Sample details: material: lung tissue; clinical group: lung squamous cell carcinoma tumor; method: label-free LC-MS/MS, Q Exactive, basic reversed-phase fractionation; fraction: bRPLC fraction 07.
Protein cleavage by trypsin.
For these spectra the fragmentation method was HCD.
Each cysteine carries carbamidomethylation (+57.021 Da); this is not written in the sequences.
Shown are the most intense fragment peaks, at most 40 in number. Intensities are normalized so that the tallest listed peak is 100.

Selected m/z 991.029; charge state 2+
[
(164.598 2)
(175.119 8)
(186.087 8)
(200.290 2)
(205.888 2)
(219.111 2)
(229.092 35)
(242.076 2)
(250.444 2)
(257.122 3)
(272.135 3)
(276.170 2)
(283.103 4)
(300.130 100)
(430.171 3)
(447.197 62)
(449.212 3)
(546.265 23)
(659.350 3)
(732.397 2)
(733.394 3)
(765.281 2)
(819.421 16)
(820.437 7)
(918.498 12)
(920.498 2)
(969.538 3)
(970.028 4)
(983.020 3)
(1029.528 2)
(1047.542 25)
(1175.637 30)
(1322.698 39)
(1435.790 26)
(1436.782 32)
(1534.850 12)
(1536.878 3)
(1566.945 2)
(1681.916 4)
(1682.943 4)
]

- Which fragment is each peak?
  175.119 [y1+ +R] | 732.397 [y7+] | 819.421 [y8+ +S] | 918.498 [y9+ +V] | 1047.542 [y10+ +E] | 1175.637 [y11+ +K] | 1322.698 [y12+ +F] | 1435.790 [y13+ +I] | 1534.850 [y14+ +V] | 1681.916 [y15+ +F] | 229.092 [b2+ +[+43.0058]-GQ] | 300.130 [b3+ +A] | 447.197 [b4+ +F] | 546.265 [b5+ +V] | 659.350 [b6+ +I] | 1029.528 [y10-H2O+] | 283.103 [b3-NH3+] | 430.171 [b4-NH3+] | 272.135 [a3+] | 186.087 [internal NA] | 219.111 [internal AF] | 276.170 [internal FK] | 1436.782 [y13+ 13C]

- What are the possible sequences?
  [+43.0058]-GQAFVIFKEVSSATNALR, probability 0.99

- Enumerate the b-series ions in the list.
  b2, b3, b4, b5 and b6.